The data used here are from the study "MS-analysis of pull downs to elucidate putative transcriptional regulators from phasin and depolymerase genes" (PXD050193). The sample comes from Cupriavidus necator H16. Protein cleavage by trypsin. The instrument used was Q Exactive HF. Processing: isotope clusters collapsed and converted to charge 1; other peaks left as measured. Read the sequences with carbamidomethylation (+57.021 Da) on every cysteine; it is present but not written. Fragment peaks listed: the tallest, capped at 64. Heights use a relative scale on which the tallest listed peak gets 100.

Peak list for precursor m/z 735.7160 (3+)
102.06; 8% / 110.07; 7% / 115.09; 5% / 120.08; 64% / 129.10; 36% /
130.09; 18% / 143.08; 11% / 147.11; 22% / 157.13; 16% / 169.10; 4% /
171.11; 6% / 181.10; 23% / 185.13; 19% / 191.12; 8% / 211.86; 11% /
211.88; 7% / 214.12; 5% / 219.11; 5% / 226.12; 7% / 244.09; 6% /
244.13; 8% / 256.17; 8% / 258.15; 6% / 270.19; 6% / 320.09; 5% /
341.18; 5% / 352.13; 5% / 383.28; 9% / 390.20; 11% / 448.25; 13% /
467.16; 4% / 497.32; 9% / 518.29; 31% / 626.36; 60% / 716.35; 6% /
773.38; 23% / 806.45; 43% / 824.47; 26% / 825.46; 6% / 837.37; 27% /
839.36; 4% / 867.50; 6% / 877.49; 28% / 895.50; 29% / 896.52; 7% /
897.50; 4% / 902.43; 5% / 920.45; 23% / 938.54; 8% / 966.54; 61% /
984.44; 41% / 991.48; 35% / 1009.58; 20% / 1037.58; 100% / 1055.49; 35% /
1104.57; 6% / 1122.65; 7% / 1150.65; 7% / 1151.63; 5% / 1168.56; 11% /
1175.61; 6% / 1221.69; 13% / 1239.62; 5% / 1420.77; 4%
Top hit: RIINEPTAAALAFGM[Oxidation]DKNEK, secure
Modifications: oxidation on M15; Calculated monoisotopic mass: 2204.1260 Da; Backbone bonds with an ion: 14 of 19; Protein: Chaperone protein DnaK (dnaK, Q0K757); Species: Cupriavidus necator; Measured neutral mass: 2204.126 Da
Ion assignments:
immonium E: 102.06
internal AA-CO: 115.09
immonium F: 120.08
y(1)-H2O: 129.10
y(1)-NH3: 130.09
internal AA: 143.08
y(1): 147.11
internal AL-CO: 157.13
internal AL: 185.13
internal AF-CO: 191.12
internal AAA: 214.12
internal AF: 219.11
internal NE: 244.09
internal DK: 244.13
internal AAL: 256.17
y(2)-H2O: 258.15
b(2): 270.19
internal GM[Oxidation]D: 320.09
internal PTAA: 341.18
internal FGM[Oxidation]: 352.13
b(3): 383.28
y(3): 390.20
b(8)^2: 448.25
internal FGM[Oxidation]D: 467.16
b(4): 497.32
y(4): 518.29
b(5): 626.36
y(7)-CH4SO: 773.38
b(7)-H2O: 806.45
b(7): 824.47
y(7): 837.37
a(8): 867.50
b(8)-H2O: 877.49
b(8): 895.50
y(8)-CH4SO: 920.45
a(9): 938.54
b(9): 966.54
y(8): 984.44
y(9)-CH4SO: 991.48
a(10): 1009.58
b(10): 1037.58
y(9): 1055.49
y(10)-CH4SO: 1104.57
b(11): 1150.65
y(10): 1168.56
y(11)-CH4SO: 1175.61
b(12): 1221.69
y(11): 1239.62